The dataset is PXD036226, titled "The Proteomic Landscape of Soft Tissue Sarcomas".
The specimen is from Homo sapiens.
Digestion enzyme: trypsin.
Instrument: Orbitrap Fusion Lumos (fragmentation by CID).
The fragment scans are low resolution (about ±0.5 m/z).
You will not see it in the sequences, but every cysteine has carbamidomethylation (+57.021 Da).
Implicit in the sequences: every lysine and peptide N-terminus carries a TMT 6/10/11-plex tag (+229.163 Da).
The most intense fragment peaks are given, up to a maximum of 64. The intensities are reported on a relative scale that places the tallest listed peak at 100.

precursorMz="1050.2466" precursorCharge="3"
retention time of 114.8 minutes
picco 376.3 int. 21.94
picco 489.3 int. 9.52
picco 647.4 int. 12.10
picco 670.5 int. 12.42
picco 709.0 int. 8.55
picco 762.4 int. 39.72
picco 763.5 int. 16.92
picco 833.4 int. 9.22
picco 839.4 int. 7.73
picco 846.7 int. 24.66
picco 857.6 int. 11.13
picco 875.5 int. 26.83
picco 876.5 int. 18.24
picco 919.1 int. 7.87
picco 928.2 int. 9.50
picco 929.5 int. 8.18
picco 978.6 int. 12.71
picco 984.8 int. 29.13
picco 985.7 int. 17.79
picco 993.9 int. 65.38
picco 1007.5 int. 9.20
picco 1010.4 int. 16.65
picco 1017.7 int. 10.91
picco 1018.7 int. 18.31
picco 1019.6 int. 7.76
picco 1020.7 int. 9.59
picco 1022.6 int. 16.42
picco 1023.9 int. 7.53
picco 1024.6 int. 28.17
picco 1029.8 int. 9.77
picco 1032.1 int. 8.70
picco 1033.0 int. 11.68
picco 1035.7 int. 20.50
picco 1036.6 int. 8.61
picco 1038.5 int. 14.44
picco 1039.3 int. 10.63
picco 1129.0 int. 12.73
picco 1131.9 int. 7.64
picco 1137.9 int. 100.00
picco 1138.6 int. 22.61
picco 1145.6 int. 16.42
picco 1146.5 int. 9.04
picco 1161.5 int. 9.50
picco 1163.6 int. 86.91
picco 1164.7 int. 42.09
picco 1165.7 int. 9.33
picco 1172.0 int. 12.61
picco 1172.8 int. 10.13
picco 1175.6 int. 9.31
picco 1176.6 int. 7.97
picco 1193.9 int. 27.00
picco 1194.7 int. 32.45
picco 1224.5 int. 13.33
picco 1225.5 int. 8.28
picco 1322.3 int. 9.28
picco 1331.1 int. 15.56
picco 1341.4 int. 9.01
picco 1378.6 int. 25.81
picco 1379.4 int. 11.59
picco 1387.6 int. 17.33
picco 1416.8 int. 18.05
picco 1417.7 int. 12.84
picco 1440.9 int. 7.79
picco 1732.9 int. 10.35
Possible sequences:
  VLEVYTTQPGVQFYTGNFLDGTLK (99%)
Elemental formula: C141[13C]8H228N30[15N]2O42
Calculated mass: 3147.6898 Da
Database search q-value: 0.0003
Peak labels: 376.3 is y1, 489.3 is y2, 647.4 is y4, 670.5 is b4, 709.0 is b11++, 762.4 is y5, 763.5 is y5 isotope, 833.4 is b5, 846.7 is b13++, 875.5 is y6, 876.5 is y6 isotope, 919.1 is b14-H2O++, 928.2 is b14++, 978.6 is b15++, 993.9 is y16++, 1022.6 is y7, 1137.9 is b18++, 1145.6 is b8-H2O, 1146.5 is b8-H2O isotope, 1163.6 is b8, 1164.7 is b8 isotope, 1175.6 is y9-H2O, 1416.8 is b11, 1417.7 is b11 isotope, 1440.9 is y11-NH3, 1732.9 is y13